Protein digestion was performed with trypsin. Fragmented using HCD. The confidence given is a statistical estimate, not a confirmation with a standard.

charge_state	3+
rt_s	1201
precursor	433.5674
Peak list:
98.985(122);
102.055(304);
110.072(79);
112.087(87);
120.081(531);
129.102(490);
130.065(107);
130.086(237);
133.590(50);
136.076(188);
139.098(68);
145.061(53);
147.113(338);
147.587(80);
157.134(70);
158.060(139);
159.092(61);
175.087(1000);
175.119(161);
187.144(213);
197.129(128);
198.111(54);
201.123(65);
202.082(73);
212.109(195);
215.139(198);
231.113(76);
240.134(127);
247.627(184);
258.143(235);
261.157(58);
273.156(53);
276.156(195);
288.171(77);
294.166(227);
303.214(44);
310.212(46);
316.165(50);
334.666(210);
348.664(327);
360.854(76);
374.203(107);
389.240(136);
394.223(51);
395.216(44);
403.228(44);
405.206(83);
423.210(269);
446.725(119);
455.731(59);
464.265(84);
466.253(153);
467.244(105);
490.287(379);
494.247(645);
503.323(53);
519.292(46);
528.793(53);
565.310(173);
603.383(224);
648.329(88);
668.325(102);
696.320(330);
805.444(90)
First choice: RHEAW(+15.99)ITLEK (0.90)
Modified residues: oxidation on W5; Formula: C58H91N17O17; Backbone bonds with an ion: 8 of 9; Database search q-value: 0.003; Precursor neutral mass: 1297.680 Da; Order not fixed by the main ion series: R1-H2
Assigned peaks:
494.247	b4+
129.102	y1-H2O+
490.287	y4+
147.113	y1+
696.320	b5+
348.664	b5++
102.055	imm(E)
423.210	b3+
130.086	y1-NH3+
258.143	y2-H2O+
294.166	b2+
187.144	IT-CO internal
215.139	IT internal
276.156	y2+
212.109	b3++
247.627	b4++
466.253	a4+
389.240	y3+
197.129	IT-H2O internal
446.725	b7-H2O++
668.325	a5+
805.444	y6+
112.087	imm(R-NH3)
405.206	b6++
147.587	b2++
110.072	imm(H)
288.171	W(+15.99)I-CO internal
159.092	imm(W)
455.731	b7++
394.223	y6-H2O++
316.165	W(+15.99)I internal
403.228	y6++
395.216	a3+